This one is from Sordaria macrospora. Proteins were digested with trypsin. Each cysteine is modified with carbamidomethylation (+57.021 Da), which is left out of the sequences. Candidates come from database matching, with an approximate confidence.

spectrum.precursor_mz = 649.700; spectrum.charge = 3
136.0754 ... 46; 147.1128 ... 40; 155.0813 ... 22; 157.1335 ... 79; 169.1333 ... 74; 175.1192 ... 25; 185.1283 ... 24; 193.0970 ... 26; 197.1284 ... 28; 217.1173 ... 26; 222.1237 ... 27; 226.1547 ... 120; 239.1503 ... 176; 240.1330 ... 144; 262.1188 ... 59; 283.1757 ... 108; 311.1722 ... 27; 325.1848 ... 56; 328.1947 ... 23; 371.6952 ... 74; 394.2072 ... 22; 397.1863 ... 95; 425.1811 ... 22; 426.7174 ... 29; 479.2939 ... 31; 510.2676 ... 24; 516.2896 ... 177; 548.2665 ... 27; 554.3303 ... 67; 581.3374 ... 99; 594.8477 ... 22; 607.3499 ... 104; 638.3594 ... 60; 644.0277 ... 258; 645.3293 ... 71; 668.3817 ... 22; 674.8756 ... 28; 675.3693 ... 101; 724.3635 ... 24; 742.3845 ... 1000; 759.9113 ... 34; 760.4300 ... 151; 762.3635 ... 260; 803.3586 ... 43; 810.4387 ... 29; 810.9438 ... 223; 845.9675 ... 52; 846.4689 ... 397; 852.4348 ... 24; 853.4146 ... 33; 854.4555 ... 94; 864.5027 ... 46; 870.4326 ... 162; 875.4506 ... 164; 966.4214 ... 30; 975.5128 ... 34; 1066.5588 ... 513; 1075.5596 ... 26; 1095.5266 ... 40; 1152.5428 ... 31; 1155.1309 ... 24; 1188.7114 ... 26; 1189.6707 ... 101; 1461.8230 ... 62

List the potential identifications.
QKATGIGPKPVQPEGLNGR
Match confidence: near certain

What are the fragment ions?
175.1192 is y(1); 516.2896 is y(5); 645.3293 is y(6); 742.3845 is y(7); 371.6952 is y(7)++; 870.4326 is y(8); 1066.5588 is y(10); 674.8756 is y(13)++; 1461.8230 is y(14); 759.9113 is y(15)++; 810.4387 is y(16)++; 845.9675 is y(17)++; 328.1947 is b(3); 724.3635 is y(7)-H2O; 852.4348 is y(8)-H2O; 853.4146 is y(8)-NH3; 426.7174 is y(8)-H2O++; 239.1503 is b(2)-H2O; 240.1330 is b(2)-NH3; 311.1722 is b(3)-NH3; 581.3374 is b(6)-H2O; 638.3594 is b(7)-H2O; 864.5027 is b(9)-NH3; 594.8477 is b(12)-NH3++; 644.0277 is precursor-NH3+++; 155.0813 is int GP; 169.1333 is int PV-CO; 197.1284 is int PV; 226.1547 is int PK; 283.1757 is int GPK; 325.1848 is int PVQ